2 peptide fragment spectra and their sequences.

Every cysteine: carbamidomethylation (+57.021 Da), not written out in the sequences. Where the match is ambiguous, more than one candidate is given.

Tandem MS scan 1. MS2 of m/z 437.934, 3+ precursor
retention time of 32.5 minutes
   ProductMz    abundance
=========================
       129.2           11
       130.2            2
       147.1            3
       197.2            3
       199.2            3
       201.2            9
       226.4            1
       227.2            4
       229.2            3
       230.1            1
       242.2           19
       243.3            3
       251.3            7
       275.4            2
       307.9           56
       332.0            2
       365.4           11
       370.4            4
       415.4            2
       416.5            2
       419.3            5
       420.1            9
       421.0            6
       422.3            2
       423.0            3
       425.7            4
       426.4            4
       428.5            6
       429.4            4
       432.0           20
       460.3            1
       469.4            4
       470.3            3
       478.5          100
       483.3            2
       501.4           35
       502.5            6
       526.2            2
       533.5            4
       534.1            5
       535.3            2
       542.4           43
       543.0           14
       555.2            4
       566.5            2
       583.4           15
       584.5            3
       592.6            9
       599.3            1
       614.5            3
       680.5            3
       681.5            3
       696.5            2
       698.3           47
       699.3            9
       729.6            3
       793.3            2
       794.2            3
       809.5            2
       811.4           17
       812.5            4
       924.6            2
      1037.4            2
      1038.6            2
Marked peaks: {"129.2": "y1-H2O", "147.1": "y1", "201.2": "a2", "229.2": "b2", "251.3": "y4(2+)", "307.9": "y5(2+)", "365.4": "y6(2+)", "432.0": "p-H2O(3+)", "478.5": "y8(2+)", "501.4": "y4", "502.5": "y4 isotope", "542.4": "y9(2+)", "583.4": "b5 or b10(2+)", "614.5": "y5", "698.3": "b6", "699.3": "b6 isotope", "729.6": "y6", "811.4": "b7", "812.5": "b7 isotope", "924.6": "b8"}
Ranked matches: {"DLKPEN(deam)ILLKK": "confident"}
Modifications: deamidation on N6 | Molecular formula: C60H106N14O18 | Monoisotopic mass: 1310.7810 Da | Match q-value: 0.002

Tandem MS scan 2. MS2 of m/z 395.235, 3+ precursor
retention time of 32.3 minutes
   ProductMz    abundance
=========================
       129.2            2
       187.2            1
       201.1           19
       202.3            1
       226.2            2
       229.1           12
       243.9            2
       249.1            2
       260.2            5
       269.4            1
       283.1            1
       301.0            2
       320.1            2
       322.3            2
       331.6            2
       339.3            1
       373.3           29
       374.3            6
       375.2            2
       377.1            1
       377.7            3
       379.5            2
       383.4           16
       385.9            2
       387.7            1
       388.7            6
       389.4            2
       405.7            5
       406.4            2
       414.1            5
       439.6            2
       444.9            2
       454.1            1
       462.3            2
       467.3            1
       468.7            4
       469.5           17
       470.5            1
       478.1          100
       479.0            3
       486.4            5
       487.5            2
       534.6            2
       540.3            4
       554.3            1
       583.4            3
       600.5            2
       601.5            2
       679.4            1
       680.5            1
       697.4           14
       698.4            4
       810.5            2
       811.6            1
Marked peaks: {"201.1": "a2", "229.1": "b2", "260.2": "y2", "373.3": "y3", "374.3": "y3 isotope", "406.4": "b7(2+)", "469.5": "y8-H2O(2+) or y4-NH3", "478.1": "y8(2+)", "486.4": "y4", "487.5": "y4 isotope", "583.4": "b5", "698.4": "b6", "810.5": "y7-NH3"}
Ranked matches: {"DLKPEN(deam)ILLK": "probable"}
Modifications: deamidation on N6 | Molecular formula: C54H94N12O17 | Monoisotopic mass: 1182.6860 Da | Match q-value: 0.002

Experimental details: Species: Arabidopsis thaliana. The study examines autophosphorylation sites of recombinant Arabidopsis phototropin2 (Phot2). Wild-type Phot2 or a kinase-dead derivative (Phot2-DN) was incubated with ATP under different conditions, such as blue light or darkness, and then analysed for phosphorylation. Recombinant protein incubated with ATP, separated by SDS-PAGE, in-gel tryptic digestion, LC-MS/MS on an LTQ Orbitrap. Proteolytic enzyme: trypsin. Instrument: LTQ Orbitrap (fragmentation by CID). Fragment masses are of low resolution, good to about 0.5 m/z.